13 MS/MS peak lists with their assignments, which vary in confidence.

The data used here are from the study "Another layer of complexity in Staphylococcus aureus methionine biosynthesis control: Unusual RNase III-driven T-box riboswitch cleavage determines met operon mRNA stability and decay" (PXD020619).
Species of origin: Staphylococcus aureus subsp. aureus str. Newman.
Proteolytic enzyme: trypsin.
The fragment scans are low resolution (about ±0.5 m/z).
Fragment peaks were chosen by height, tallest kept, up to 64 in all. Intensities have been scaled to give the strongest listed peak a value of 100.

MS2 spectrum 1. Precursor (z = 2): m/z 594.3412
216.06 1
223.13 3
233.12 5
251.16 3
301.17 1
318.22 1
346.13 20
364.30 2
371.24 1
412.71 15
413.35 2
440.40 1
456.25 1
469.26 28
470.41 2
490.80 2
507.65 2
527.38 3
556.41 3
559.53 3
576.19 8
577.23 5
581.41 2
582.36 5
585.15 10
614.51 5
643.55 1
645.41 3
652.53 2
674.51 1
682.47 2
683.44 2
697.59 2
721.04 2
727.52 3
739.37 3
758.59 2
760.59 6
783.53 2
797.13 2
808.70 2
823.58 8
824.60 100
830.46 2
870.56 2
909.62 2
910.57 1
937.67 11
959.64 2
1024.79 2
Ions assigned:
440.40: y4
527.38: y5 +S
614.51: y6 +S
727.52: y7 +I
824.60: y8 +P
412.71: y8^2+
937.67: y9 +L
469.26: y9^2+
1024.79: y10 +S
251.16: b2 +YS
233.12: b2-18
346.13: b3-18
556.41: b5-18
223.13: a2
585.15: prec-18^2+
Possible peptides:
#1 YSLPISSITAK(+8.01), 99%
Modified residues: a heavy SILAC label on K11 | Order not fixed by the main ion series: I8-K11

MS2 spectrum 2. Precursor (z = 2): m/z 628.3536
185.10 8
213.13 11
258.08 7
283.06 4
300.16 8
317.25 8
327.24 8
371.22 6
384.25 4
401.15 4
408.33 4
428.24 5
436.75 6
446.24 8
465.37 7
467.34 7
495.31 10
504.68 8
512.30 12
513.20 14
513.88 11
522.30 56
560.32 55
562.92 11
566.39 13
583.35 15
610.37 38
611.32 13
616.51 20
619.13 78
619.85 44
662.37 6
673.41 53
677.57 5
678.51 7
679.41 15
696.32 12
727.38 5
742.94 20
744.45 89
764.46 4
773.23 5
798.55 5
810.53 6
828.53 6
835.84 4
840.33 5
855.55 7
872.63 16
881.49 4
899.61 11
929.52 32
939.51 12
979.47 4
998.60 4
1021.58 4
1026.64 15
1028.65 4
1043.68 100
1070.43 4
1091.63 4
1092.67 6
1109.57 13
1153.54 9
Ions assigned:
317.25: y3 +GLK
446.24: y4 +E
560.32: y5 +N
673.41: y6 +I
744.45: y7 +A
872.63: y8 +Q
436.75: y8^2+
929.52: y9 +G
465.37: y9^2+
1043.68: y10 +N
522.30: y10^2+
213.13: b2 +LV
327.24: b3 +N
384.25: b4 +G
512.30: b5 +Q
583.35: b6 +A
696.32: b7 +I
810.53: b8 +N
939.51: b9 +E
1109.57: b11 +GL
300.16: y3-17
428.24: y4-18
727.38: y7-17
855.55: y8-17
1026.64: y10-17
562.92: y11-18^2+
495.31: b5-17
566.39: b6-17
678.51: b7-18
679.41: b7-17
979.47: b10-17
1091.63: b11-18
1092.67: b11-17
185.10: a2
619.13: prec-18^2+
Possible peptides:
#1 LVNGQAINEGLK, 99%
Modified residues: none | Order not fixed by the main ion series: L1-V2, G10-L11

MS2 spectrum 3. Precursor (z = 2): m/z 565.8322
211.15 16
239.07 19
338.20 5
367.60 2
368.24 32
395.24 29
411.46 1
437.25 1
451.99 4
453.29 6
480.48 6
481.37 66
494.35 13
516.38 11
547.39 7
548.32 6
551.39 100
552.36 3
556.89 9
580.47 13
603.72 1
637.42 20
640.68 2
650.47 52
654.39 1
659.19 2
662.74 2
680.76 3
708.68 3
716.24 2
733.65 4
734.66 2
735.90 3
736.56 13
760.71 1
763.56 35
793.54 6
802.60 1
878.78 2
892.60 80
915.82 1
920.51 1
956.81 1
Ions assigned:
338.20: y2 +YR
395.24: y3 +G
494.35: y4 +V
551.39: y5 +G
650.47: y6 +V
763.56: y7 +L
892.60: y8 +E
368.24: b3 +(+26.02)-VLE
481.37: b4 +L
580.47: b5 +V
637.42: b6 +G
736.56: b7 +V
793.54: b8 +G
211.15: a2
453.29: a4
556.89: prec-18^2+
552.36: y5 13C
Possible peptides:
#1 (+26.02)-VLELVGVGYR, 85%
Modified residues: an acetaldehyde adduct on the N-terminus | Order not fixed by the main ion series: V1-L2, Y9-R10

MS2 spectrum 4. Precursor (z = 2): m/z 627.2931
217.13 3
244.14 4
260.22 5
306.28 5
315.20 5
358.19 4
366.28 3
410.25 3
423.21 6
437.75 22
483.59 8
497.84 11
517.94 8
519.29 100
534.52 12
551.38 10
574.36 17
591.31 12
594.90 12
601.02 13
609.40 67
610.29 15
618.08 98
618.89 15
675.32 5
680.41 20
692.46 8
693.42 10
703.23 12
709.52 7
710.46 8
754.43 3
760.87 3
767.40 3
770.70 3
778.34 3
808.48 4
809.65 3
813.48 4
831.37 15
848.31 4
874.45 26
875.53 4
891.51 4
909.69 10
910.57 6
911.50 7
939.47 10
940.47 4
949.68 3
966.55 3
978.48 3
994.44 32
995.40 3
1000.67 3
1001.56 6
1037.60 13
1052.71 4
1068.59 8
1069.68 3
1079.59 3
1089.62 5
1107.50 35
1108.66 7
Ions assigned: none
Possible peptides: no peptide assigned

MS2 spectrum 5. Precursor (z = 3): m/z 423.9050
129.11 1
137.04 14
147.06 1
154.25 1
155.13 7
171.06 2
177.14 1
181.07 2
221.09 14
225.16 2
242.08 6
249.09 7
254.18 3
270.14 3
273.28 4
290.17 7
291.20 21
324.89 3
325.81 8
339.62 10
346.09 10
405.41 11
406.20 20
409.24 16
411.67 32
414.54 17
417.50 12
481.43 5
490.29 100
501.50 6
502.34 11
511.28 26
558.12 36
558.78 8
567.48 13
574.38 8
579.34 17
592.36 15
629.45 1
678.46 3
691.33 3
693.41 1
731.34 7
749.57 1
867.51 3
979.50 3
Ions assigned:
155.13: y1 +K(+8.01)
291.20: y2 +K(+8.01)
406.20: y3 +D
592.36: y5 +AD
691.33: y6 +V
346.09: y6^2+
414.54: y7^2+ +H
511.28: y9^2+ +K(+8.01)G
249.09: b2 +TF
579.34: b5 +K(+8.01)GH
290.17: b5^2+
678.46: b6 +V
339.62: b6^2+
979.50: b9 +ADD
490.29: b9^2+
558.12: b10^2+ +K(+8.01)
137.04: y1-18
273.28: y2-18
574.38: y5-18
867.51: y8-18
502.34: y9-18^2+
731.34: b7-18
481.43: b9-18^2+
221.09: a2
Possible peptides:
#1 TFK(+8.01)GHVADDK(+8.01)K(+8.01), 99%
Modified residues: a heavy SILAC label on K3, a heavy SILAC label on K10 and a heavy SILAC label on K11 | Order not fixed by the main ion series: T1-F2, K3-G4, A7-D8

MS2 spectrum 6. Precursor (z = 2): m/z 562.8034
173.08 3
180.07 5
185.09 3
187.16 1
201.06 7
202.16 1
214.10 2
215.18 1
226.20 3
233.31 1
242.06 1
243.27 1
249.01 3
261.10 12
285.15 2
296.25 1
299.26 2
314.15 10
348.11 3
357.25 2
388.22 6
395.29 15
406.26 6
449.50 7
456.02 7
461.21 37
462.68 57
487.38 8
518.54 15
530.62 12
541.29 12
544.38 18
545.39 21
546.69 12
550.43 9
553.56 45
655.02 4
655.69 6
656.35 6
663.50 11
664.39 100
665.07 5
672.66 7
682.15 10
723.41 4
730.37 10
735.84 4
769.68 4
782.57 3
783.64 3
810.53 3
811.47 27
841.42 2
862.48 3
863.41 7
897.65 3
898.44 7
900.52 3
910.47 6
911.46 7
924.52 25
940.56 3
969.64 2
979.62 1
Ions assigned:
185.09: y1 +R(+10.01)
395.29: y3 +PL
664.39: y6 +PGD
811.47: y7 +M(+15.99)
406.26: y7^2+
924.52: y8 +L
462.68: y8^2+
201.06: b2 +TV
314.15: b3 +L
461.21: b4 +M(+15.99)
730.37: b7 +PGD
940.56: b9 +PL
296.25: b3-18
541.29: b5-17
173.08: a2
553.56: prec-18^2+
Possible peptides:
#1 TVLM(+15.99)PGDPLR(+10.01), 99%
Modified residues: oxidation on M4 and a heavy SILAC label on R10 | Order not fixed by the main ion series: T1-V2, P5-D7, P8-L9

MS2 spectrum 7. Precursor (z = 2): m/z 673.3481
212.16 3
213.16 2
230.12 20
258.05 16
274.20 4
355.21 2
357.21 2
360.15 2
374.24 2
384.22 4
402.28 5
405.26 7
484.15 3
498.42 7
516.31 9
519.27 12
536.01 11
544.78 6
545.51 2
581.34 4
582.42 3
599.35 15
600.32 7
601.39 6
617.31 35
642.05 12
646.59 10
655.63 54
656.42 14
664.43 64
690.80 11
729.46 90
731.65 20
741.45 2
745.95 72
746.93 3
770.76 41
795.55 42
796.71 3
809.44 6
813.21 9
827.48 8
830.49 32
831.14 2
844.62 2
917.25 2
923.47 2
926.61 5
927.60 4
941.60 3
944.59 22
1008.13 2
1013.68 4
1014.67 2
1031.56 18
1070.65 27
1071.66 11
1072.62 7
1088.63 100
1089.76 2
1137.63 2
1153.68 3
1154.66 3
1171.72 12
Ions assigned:
274.20: y2 +VR
405.26: y3 +M
519.27: y4 +N
729.46: y6 +PI
830.49: y7 +T
944.59: y8 +N
1031.56: y9 +S
1088.63: y10 +G
544.78: y10^2+
258.05: b2 +(+57.02)-SL
402.28: b4 +GS
516.31: b5 +N
617.31: b6 +T
827.48: b8 +PI
941.60: b9 +N
1171.72: b11 +MV
926.61: y8-18
1013.68: y9-18
1070.65: y10-18
536.01: y10-18^2+
384.22: b4-18
599.35: b6-18
809.44: b8-18
923.47: b9-18
1153.68: b11-18
230.12: a2
374.24: a4
664.43: prec-18^2+
1014.67: y9-18 13C
1071.66: y10-18 13C
1089.76: y10 13C
Possible peptides:
#1 (+57.02)-SLGSNTPINMVR, 70%

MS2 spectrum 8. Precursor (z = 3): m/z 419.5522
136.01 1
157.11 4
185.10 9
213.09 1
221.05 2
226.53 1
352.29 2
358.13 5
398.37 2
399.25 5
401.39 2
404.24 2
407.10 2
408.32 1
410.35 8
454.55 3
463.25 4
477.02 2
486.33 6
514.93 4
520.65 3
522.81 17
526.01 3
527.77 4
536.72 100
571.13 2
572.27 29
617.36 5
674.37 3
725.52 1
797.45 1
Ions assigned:
797.45: y6
399.25: y6^2+
463.25: y7^2+ +Q
572.27: y9^2+ +AF
157.11: a2
185.10: y1 or b2
536.72: y8^2+ or b9^2+
Possible peptides:
#1 LAFQTEDMK(+8.01)R(+10.01), 99%
Modified residues: a heavy SILAC label on K9 and a heavy SILAC label on R10 | Order not fixed by the main ion series: A2-F3, T5-R10

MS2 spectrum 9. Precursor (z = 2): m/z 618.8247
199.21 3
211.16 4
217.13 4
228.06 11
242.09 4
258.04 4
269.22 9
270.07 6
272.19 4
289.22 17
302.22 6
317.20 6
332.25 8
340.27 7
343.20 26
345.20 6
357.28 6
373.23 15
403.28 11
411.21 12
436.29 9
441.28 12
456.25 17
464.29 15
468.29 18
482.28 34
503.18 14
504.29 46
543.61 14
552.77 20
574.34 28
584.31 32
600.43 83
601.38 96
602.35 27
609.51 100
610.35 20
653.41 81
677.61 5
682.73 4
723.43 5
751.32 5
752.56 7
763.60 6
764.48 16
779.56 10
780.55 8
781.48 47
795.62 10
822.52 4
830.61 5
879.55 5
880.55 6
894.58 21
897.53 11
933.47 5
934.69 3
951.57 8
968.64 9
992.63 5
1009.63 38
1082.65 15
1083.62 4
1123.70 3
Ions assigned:
269.22: y2 +NK(+8.01)
340.27: y3 +A
468.29: y4 +Q
653.41: y6 +GQ
781.48: y7 +Q
894.58: y8 +L
1009.63: y9 +D
1123.70: y10 +N
228.06: b2 +LN
343.20: b3 +D
456.25: b4 +L
584.31: b5 +Q
897.53: b8 +GQQ
968.64: b9 +A
1082.65: b10 +N
764.48: y7-17
992.63: y9-17
211.16: b2-17
752.56: b7-17
879.55: b8-18
880.55: b8-17
951.57: b9-17
609.51: prec-18^2+
1083.62: b10 13C
Possible peptides:
#1 LNDLQGQQANK(+8.01), 99%
Modified residues: a heavy SILAC label on K11 | Order not fixed by the main ion series: G6-Q7

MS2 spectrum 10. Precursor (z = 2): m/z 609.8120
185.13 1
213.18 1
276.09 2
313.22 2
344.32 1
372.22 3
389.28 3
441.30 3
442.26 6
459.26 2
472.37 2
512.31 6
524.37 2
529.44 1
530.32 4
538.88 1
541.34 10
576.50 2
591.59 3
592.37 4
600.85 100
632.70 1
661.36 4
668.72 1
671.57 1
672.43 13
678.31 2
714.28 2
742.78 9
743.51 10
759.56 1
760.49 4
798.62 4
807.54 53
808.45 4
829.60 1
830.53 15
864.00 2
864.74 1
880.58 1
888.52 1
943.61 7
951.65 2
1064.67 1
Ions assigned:
185.13: y1 +R(+10.01)
313.22: y2 +Q
442.26: y3 +E
541.34: y4 +V
672.43: y5 +M
743.51: y6 +A
830.53: y7 +S
943.61: y8 +I
389.28: b3 +QFI
372.22: b3-17
530.32: b5-17
661.36: b6-17
760.49: b7-17
600.85: prec-18^2+
Possible peptides:
#1 QFISAMVEQR(+10.01), 99%
Modified residues: a heavy SILAC label on R10 | Order not fixed by the main ion series: Q1-F2

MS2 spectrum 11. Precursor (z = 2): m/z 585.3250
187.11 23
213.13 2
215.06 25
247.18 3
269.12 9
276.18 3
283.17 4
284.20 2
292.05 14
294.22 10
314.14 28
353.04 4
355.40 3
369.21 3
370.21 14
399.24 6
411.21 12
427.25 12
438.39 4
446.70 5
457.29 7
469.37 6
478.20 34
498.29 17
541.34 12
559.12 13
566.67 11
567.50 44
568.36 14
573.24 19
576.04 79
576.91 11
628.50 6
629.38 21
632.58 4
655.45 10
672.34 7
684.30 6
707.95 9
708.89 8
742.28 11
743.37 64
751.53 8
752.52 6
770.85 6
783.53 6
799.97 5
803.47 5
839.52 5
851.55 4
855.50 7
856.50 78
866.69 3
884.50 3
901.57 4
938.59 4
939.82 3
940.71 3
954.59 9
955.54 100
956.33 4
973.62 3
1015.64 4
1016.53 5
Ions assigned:
269.12: y2 +NK(+8.01)
370.21: y3 +T
498.29: y4 +Q
629.38: y5 +M
743.37: y6 +N
856.50: y7 +L
955.54: y8 +V
478.20: y8^2+
215.06: b2 +TL
314.14: b3 +V
427.25: b4 +L
541.34: b5 +N
672.34: b6 +M
901.57: b8 +QT
1015.64: b9 +N
839.52: y7-17
655.45: b6-17
884.50: b8-17
187.11: a2
399.24: a4
576.04: prec-18^2+
Possible peptides:
#1 TLVLNMQTNK(+8.01), 99%
Modified residues: a heavy SILAC label on K10 | Order not fixed by the main ion series: T1-L2

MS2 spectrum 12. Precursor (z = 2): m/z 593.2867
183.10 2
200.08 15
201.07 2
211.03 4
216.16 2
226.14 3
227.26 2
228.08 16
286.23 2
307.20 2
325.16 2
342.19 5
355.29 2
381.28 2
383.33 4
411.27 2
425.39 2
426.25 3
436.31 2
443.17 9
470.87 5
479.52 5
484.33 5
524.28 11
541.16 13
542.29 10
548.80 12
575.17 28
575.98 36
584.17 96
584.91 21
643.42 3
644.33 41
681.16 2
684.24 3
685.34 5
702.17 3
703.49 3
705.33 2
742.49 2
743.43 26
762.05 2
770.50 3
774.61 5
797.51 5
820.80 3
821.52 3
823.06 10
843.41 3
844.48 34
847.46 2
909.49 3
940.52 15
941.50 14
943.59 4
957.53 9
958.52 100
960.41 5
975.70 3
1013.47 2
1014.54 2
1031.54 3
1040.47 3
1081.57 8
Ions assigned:
226.14: y2 +AK(+8.01)
355.29: y3 +E
484.33: y4 +E
644.33: y5 +C(+57.02)
743.43: y6 +V
844.48: y7 +T
958.52: y8 +N
228.08: b2 +NL
342.19: b3 +N
443.17: b4 +T
960.41: b8
1031.54: b9 +A
940.52: y8-18
325.16: b3-17
425.39: b4-18
426.25: b4-17
524.28: b5-18
685.34: b6-17
1013.47: b9-18
200.08: a2
584.17: prec-18^2+
Possible peptides:
#1 NLNTVC(+57.02)EEAK(+8.01), 99%
Modified residues: carbamidomethylation on C6 and a heavy SILAC label on K10 | Order not fixed by the main ion series: N1-L2

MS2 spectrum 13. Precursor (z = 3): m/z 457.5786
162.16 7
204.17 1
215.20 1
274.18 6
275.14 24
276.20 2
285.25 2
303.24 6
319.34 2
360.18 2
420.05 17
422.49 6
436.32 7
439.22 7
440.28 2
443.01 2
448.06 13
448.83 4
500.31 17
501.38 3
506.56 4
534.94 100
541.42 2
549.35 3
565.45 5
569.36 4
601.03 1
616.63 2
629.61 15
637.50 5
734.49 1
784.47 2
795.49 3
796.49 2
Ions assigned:
274.18: y2 +VR
500.31: y4 +PE
637.50: y5 +H
784.47: y6 +F
506.56: y8^2+ +VQ
534.94: y9^2+ +G
616.63: y10^2+ +Y
303.24: b2 +(+26.02)-IY
734.49: b6
436.32: b7^2+ +H
549.35: b9^2+ +PE
448.06: y7-18^2+
569.36: b5-18
275.14: a2
501.38: y4 13C
Possible peptides:
#1 (+26.02)-IYGVQFHPEVR, 65%